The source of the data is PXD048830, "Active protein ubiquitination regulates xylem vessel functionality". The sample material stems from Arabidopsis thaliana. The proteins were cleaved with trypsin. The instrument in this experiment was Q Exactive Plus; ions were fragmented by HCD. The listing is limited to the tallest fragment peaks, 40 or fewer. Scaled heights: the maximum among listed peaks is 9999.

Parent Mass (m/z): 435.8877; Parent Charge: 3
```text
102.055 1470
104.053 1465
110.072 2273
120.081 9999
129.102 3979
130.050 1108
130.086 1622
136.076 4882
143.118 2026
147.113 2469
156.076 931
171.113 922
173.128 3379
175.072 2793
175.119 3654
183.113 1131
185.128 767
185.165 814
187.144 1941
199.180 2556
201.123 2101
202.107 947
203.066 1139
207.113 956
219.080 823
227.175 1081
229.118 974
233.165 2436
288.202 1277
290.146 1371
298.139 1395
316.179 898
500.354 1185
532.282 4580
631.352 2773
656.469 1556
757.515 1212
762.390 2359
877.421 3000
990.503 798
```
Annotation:
- 175.119: y1 +R
- 290.146: y2 +D
- 532.282: y3 +K(+114.04)
- 631.352: y4 +V
- 316.179: y4^2
- 762.390: y5 +M
- 877.421: y6 +D
- 990.503: y7 +L
- 203.066: b2 +DS
- 298.139: b3-H2O
- 175.072: a2
- 104.053: imm(M)
Top hit: DSILDMVK(+114.04)DR
Assignment confidence: 0.99
Modified residues: a diglycine remnant of ubiquitin on K8 | Chemical formula: C53H92N16O20S | Calculated monoisotopic mass: 1304.6394 Da | Error: +1.4 ppm | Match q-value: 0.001